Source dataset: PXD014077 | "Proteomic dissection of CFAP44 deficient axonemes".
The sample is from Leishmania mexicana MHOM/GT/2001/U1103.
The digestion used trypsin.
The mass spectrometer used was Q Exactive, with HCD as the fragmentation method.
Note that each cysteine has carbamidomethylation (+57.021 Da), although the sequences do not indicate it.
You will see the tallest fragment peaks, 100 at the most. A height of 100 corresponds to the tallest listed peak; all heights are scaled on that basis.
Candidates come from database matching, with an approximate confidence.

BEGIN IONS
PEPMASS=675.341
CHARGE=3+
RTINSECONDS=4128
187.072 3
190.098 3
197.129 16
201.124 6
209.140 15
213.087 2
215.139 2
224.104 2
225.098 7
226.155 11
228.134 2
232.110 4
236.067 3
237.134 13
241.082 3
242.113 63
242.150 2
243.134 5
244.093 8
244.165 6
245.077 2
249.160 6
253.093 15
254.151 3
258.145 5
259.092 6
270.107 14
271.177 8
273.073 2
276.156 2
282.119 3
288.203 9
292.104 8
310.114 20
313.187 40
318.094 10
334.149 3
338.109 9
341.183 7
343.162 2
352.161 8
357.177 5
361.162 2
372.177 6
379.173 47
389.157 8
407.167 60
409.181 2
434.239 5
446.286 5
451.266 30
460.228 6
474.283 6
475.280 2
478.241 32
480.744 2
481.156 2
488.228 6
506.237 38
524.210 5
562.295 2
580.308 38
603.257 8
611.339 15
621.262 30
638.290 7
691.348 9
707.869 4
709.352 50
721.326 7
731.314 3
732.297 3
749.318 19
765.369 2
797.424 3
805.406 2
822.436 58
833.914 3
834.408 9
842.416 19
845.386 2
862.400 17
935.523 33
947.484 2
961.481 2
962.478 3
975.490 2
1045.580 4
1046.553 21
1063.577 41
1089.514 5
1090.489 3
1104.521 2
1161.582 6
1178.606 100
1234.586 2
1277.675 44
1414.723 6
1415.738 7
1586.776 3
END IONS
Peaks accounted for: 288.203: y2 +LR; 451.266: y3 +Y; 580.308: y4 +E; 709.352: y5 +E; 822.436: y6 +L; 935.523: y7 +L; 1063.577: y8 +Q; 1178.606: y9 +D; 1277.675: y10 +V; 1414.723: y11 +H; 707.869: y11^2; 1586.776: y13 +GD; 842.416: y14^2 +P; 242.113: b3 +SGP; 341.183: b4 +V; 271.177: y2-NH3; 434.239: y3-NH3; 562.295: y4-H2O; 805.406: y6-NH3; 1046.553: y8-NH3; 1161.582: y9-NH3; 833.914: y14-NH3^2; 224.104: b3-H2O; 313.187: a4; 197.129: internal PV; 209.140: internal HV-CO; 215.139: internal LE-CO; 225.098: internal DH-CO; 237.134: internal HV; 241.082: internal EE-H2O; 242.150: internal QL; 243.134: internal LE; 244.093: internal DQ; 253.093: internal DH; 254.151: internal GPV; 259.092: internal EE; 270.107: internal PGD; 310.114: internal GDH; 343.162: internal VDQ; 352.161: internal DHV; 357.177: internal DQL; 372.177: internal LEE; 407.167: internal PGDH; 409.181: internal GDHV; 506.237: internal PGDHV; 621.262: internal PGDHVD; 1415.738: y11 M+1
Candidate: SGPVPGDHVDQLLEEYLR
Probability correct: 0.99
Mods: none | Formula: C89H138N24O30 | Cleavages seen: 13 of 17 | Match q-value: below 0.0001 | From protein: Basal body component (LMXM_24_2180, E9AX64) | Position in protein: 9-26 | Observed mass: 2023.001 Da